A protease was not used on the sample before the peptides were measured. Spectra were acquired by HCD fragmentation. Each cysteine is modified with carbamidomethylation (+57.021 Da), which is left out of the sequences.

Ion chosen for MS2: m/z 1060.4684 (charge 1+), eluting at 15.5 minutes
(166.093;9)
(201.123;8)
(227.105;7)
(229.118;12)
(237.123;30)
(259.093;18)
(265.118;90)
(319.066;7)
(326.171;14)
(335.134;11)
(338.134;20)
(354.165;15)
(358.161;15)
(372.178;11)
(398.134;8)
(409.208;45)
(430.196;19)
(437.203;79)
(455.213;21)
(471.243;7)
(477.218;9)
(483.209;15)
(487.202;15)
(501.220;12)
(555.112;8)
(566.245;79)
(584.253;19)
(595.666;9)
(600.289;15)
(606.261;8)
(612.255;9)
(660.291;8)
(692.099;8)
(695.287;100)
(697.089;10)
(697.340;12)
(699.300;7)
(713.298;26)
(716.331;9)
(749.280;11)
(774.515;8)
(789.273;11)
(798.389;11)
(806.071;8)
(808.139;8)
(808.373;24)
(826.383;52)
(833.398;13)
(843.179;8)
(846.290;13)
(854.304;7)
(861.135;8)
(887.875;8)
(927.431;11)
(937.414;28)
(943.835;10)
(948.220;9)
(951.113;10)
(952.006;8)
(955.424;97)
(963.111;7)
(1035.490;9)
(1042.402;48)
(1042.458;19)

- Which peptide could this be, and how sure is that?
  EPEVEELES
Probability: 99%

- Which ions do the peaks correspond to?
  695.29: b6-H2O+
955.42: b8+
437.20: b4-H2O+
566.25: b5-H2O+
826.38: b7+
937.41: b8-H2O+
713.30: b6+
808.37: b7-H2O+
455.21: b4+
584.25: b5+
1042.46: parent-H2O+
259.09: internal EE
358.16: internal EVE
354.17: internal EEL-H2O
487.20: internal EVEE
326.17: internal PEV
229.12: internal EV
501.22: internal EELE
697.34: internal PEVEEL
372.18: internal EEL
798.39: a7+
927.43: a8+
477.22: y4+
606.26: y5+
201.12: internal EV-CO
471.24: internal VEEL
227.11: b2+

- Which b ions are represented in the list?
  b2, b4, b5, b6, b7 and b8.

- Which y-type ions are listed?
  y4 and y5.

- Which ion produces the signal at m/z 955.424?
  Peak at m/z 955.424, assigned b8+: the first 8 residues (EPEVEELE), charge 1+.